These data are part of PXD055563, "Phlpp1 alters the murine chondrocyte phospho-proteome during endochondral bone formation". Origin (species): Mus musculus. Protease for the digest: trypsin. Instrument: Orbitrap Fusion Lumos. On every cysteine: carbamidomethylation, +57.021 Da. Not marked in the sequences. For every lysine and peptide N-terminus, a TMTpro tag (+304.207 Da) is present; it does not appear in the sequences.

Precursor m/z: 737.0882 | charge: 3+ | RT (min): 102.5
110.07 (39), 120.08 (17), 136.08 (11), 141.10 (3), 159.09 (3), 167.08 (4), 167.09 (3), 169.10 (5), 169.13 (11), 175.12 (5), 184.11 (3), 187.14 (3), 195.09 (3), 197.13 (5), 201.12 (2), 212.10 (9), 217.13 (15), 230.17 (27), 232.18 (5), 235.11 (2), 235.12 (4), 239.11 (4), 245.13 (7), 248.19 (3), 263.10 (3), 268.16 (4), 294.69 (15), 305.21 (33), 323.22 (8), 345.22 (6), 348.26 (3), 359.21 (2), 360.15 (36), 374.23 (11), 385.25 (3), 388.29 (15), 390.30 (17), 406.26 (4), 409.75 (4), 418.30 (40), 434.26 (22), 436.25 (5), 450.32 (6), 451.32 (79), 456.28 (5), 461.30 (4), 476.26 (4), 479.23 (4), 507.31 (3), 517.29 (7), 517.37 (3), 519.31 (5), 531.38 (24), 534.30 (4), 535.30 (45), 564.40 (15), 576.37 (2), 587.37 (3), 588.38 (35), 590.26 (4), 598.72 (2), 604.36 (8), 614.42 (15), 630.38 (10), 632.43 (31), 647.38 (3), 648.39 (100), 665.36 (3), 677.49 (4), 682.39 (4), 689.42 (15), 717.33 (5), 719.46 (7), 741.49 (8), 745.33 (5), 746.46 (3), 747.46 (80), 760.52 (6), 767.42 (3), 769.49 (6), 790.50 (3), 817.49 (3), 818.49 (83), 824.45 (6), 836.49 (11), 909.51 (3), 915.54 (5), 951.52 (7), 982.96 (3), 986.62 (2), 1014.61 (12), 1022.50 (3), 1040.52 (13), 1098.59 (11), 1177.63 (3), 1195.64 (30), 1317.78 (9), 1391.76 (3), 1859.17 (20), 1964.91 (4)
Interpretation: ETIVAPVPFDFTHK - firm, 99%
Chemical formula: C92[13C]14H163N19[15N]4O27
Calculated monoisotopic mass: 2208.2440 Da
Precursor mass error: -0.5 ppm
Matched intensity: 65%
Backbone bonds with an ion: 13 of 13
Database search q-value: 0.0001
Source protein: Elongation factor G, mitochondrial (Gfm1, Q8K0D5)
Position in protein: 527-540
Precursor neutral mass: 2208.243 Da
Stretches of unproven order: none
What each peak is:
- 110.07: imm H
- 120.08: imm F
- 141.10: internal-AP-CO
- 169.10: internal-AP
- 169.13: internal-PV-CO
- 197.13: internal-PV
- 217.13: internal-PF-CO
- 235.11: internal-FD-CO
- 239.11: internal-TH
- 245.13: internal-PF
- 263.10: internal-FD
- 268.16: internal-VAP
- 294.69: y2++
- 305.21: tag ion
- 345.22: y3++
- 360.15: internal-PFD
- 406.26: a1+
- 409.75: y4-H2O++
- 434.26: b1+
- 451.32: y1+
- 476.26: y5++
- 507.31: a2+
- 517.29: b2-H2O+
- 535.30: b2+
- 588.38: y2+
- 630.38: b3-H2O+
- 648.39: b3+
- 689.42: y3+
- 719.46: a4+
- 745.33: internal-PFDFTH
- 747.46: b4+
- 790.50: a5+
- 818.49: b5+
- 836.49: y4+
- 915.54: b6+
- 951.52: y5+
- 986.62: a7+
- 1014.61: b7+
- 1098.59: y6+
- 1177.63: y7-H2O+
- 1195.64: y7+
- 1391.76: y9+